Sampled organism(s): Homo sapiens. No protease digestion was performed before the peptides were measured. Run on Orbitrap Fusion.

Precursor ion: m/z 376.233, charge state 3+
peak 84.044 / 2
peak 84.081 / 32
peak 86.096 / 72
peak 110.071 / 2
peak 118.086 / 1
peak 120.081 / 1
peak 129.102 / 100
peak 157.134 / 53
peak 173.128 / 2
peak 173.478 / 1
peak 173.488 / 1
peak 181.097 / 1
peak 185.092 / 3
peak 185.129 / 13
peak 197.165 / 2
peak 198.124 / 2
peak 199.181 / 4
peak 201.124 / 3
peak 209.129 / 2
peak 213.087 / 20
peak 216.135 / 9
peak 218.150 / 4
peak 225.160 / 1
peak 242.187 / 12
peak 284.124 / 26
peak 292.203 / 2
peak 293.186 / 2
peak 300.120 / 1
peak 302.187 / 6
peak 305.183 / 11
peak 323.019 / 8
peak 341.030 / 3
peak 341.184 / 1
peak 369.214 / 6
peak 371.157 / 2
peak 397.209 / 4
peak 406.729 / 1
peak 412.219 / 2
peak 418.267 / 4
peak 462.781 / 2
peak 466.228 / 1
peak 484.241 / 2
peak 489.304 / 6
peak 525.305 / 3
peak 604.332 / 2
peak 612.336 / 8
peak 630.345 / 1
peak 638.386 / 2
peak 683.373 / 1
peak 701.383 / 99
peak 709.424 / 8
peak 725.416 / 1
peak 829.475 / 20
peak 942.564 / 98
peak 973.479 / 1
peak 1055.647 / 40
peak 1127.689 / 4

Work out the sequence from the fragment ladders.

The neutral mass is 1125.677 Da for the 3+ precursor at m/z 376.233.

Beginning at water plus a proton (19.018), read the y ions from the C-terminus:
y2 218.150: +199.132 = a gap that could be A + K
y3 305.183: +87.033 = S
y4 418.267: +113.084 = L/I
y5 489.304: +71.037 = A
y6 604.332: +115.028 = D
y7 701.383: +97.051 = P
y8 829.475: +128.092 = K
y9 942.564: +113.089 = L/I
y10 1055.647: +113.083 = L/I
What is left from the last y ion to MH+: 71.04 = A

The b series goes from the N-terminus, and its starting value is a proton (1.007):
b2 185.129: +184.122 = a gap that could be A + L/I
b(n) 638.386: +453.257 = a gap (residues unknown)
b(n) 709.424: +71.038 = A

The steps fix ALLKPDALS{199.132}, where a mass stands for residues that they leave open. L stands for leucine or isoleucine, which have the same mass.

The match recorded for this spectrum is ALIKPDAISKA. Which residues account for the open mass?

KA accounts for the 199.132 gap (calc. 199.132).
Calculated mass 1125.676 Da; observed 1125.677 Da.

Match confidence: 99%
Peak annotations:
701.383: y7
942.564: y9
86.096: imm. L/I
157.134: a2
1055.647: y10
84.081: imm. K-NH3
284.124: internal-PDA
829.475: y8
213.087: internal-PD
185.129: b2
242.187: internal-IK
305.183: y3
216.135: internal-SK
709.424: b7
612.336: internal-PDAISK
489.304: y5
418.267: y4
218.150: y2
397.209: internal-PDAI
201.124: y2-NH3
185.092: internal-PD-CO
638.386: b6
484.241: internal-PDAIS
462.781: y9-H2O++
412.219: internal-KPDA
198.124: internal-SK-H2O
604.332: y6
683.373: y7-H2O
406.729: y8-NH3++
341.184: internal-KPD